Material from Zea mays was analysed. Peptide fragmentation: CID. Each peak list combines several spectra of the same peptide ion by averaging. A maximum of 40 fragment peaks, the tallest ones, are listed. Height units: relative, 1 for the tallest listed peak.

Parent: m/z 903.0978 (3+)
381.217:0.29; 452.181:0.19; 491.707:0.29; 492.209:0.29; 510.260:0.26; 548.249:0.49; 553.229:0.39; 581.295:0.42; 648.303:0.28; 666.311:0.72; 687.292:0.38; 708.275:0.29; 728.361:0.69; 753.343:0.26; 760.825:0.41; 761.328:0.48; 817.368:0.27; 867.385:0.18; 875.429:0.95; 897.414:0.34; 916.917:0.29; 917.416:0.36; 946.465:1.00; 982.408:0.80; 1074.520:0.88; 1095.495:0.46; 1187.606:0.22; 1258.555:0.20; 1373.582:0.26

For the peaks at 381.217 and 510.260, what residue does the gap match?
Difference 129.043, in line with glutamate (E) (residue mass 129.043).

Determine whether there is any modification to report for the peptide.
None.

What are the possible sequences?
{"HNEATISNDLYDFLQAFFAEHPK": 0.99}

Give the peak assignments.
946.465 -> y8, 875.429 -> y7, 1074.520 -> y9, 982.408 -> b9, 666.311 -> b6, 728.361 -> y6, 548.249 -> b10²⁺, 761.328 -> b13²⁺ M+1, 1095.495 -> b10, 581.295 -> y5, 760.825 -> b13²⁺, 553.229 -> b5, 687.292 -> b12²⁺, 917.416 -> b16²⁺ M+1, 897.414 -> p-NH3³⁺, 492.209 -> b9²⁺ M+1, 916.917 -> b16²⁺, 491.707 -> b9²⁺, 381.217 -> y3, 648.303 -> b6-H2O, 817.368 -> b14²⁺, 753.343 -> b7, 510.260 -> y4, 1373.582 -> b12, 1187.606 -> y10, 1258.555 -> b11, 452.181 -> b4, 867.385 -> b8

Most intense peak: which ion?
The peak at m/z 946.465 is the ion y8, which here means the last 8 residues (AFFAEHPK), charge 1+.

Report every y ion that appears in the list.
y3, y4, y5, y6, y7, y8, y9 and y10.

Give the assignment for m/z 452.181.
You are looking at b4 at m/z 452.181, which corresponds to the first 4 residues (HNEA), charge 1+.

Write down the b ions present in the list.
b4, b5, b6, b7, b8, b9, b10, b11, b12, b13, b14 and b16.